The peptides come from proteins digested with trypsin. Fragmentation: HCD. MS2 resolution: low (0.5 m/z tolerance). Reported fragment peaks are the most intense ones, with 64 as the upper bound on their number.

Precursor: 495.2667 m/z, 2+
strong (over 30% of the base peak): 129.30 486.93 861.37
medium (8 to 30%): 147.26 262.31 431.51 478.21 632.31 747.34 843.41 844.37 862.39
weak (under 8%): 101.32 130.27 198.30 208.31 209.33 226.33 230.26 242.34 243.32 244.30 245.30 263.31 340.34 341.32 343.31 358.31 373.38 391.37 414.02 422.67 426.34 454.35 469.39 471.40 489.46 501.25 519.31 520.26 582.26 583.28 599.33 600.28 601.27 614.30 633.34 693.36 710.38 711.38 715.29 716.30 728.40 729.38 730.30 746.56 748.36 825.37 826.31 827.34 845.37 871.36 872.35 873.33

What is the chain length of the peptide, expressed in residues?
A total of 8 residues.

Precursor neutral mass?
With 1.00728 as the proton mass, (m/z − 1.00728) × 2 = 988.519 Da.

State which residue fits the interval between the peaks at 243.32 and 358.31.
For a gap of 114.99, the match is aspartate (D), with residue mass 115.03.

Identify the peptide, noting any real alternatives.
KNDLKEDK
ID confidence: very strong
Other possibilities: nothing close

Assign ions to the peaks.
y1-H2O: 129.30
y1: 147.26
b2: 243.32
y2: 262.31
b3-NH3: 341.32
b3: 358.31
y3: 391.37
y7++: 431.51
b4-NH3: 454.35
b4: 471.40
y4: 519.31
y4 M+1: 520.26
b5-NH3: 582.26
b5: 599.33
y5: 632.31
y5 M+1: 633.34
b6-H2O: 710.38
b6: 728.40
y6: 747.34
y6 M+1: 748.36
b7-NH3: 826.31
b7-NH3 M+1: 827.34
b7: 843.41
b7 M+1: 844.37
y7: 861.37
y7 M+1: 862.39